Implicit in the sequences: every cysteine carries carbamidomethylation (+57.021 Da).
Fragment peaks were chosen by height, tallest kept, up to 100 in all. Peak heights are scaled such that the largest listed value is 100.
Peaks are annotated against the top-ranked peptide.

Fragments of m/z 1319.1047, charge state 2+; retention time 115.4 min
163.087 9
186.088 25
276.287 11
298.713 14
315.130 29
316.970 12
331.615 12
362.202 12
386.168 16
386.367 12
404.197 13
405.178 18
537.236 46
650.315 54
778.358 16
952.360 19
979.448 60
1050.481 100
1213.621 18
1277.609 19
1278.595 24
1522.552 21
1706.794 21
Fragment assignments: 537.236 y4, 650.315 y5 +L, 979.448 y8 +SNQ, 1050.481 y9 +A, 1277.609 y11 +NL, 1706.794 y15, 186.088 b2 +NA, 315.130 b3 +E, 386.168 b4 +A, 404.197 y3-18, 405.178 y3-17, 1213.621 y11-64
Sequences that fit: {"NAEASTDELNDSLNLASNQLDQM[Oxidation]K": "high"}
Theoretical neutral mass: 2636.1872 Da
Mass error: +2.9 ppm
Backbone bonds with an ion: 9 of 23
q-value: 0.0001
Protein's organism: Bdellovibrio bacteriovorus
Measured neutral mass: 2636.195 Da

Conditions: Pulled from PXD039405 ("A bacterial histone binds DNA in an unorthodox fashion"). Sample details: organism: Bdellovibrio bacteriovorus; material: cells; extract: whole cell extract; method: Q Exactive, HCD, 120 min gradient. The peptides result from digestion with trypsin. Acquired with HCD fragmentation.